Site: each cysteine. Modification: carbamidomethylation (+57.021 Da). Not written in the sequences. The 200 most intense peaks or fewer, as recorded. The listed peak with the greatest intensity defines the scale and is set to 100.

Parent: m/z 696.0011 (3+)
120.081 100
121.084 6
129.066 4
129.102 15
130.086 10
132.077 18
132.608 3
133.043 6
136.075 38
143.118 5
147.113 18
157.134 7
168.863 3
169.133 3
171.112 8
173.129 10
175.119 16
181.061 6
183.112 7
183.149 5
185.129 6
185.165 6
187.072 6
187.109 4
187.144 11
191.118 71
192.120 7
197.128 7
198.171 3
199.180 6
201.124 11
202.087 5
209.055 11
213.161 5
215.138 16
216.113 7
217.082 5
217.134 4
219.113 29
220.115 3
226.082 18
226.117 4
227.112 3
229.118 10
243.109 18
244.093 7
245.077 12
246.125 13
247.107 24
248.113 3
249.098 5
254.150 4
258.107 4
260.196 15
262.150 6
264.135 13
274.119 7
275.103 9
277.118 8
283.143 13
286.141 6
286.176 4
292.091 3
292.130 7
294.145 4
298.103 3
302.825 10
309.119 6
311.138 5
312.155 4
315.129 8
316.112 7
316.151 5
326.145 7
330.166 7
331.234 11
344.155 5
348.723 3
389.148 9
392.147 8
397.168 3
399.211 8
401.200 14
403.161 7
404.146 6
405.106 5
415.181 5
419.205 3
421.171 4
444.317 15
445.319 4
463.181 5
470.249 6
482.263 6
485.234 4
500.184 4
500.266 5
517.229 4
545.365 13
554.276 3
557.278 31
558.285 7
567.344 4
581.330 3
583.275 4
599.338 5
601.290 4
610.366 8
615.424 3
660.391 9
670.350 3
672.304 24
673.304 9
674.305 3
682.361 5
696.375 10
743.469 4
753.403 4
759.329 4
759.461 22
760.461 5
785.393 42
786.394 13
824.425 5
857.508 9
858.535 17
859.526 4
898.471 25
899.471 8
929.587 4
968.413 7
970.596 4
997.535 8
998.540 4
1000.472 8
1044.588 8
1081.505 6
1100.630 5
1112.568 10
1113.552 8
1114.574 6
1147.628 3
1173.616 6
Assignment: NQTLDECLDVIIDSAHSR
Posterior probability: 99%
PTMs: only the fixed ones | Monoisotopic mass: 2084.9797 Da | Error: +0.9 ppm | Share of listed intensity explained: 21% | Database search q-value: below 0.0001 | Protein: Magnesium and cobalt efflux protein CorC (corC, B4EV25) | Position in protein: 84-101 | Order not fixed by the main ion series: N1-Q2, L4-L8
Fragment ions:
  175.119 y_1
  262.150 y_2
  399.211 y_3
  470.249 y_4
  557.278 y_5
  672.304 y_6
  785.393 y_7
  898.471 y_8
  997.535 y_9
  1112.568 y_10
  243.109 b_2
  344.155 b_3
  227.112 y_4-NH3++
  226.082 b_2-NH3
  326.145 b_3-H2O
  133.043 imm(C(cam))
  558.285 y_5 M+1
  673.304 y_6 M+1
  674.305 y_6 M+2
  786.394 y_7 M+1
  899.471 y_8 M+1
  998.540 y_9 M+1
Probably co-isolated: AFEDAVVDTLAIK, charge 2, m/z 696.37; its peaks: y_1 147.113, b_2 219.113, y_2 260.196, y_3 331.234, y_4 444.317, b_4 463.181, y_5 545.365, y_6 660.391, y_7 759.461, y_10 1044.588

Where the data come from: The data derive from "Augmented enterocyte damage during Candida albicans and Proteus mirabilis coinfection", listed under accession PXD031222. The study's record names Candida albicans and Proteus mirabilis HI4320. Recorded for this sample: strain: HI4320; medium: KBM cell culture medium; treatment: none (unconditioned medium); time: 5 h. The protease here was trypsin. Instrument used: Q Exactive HF.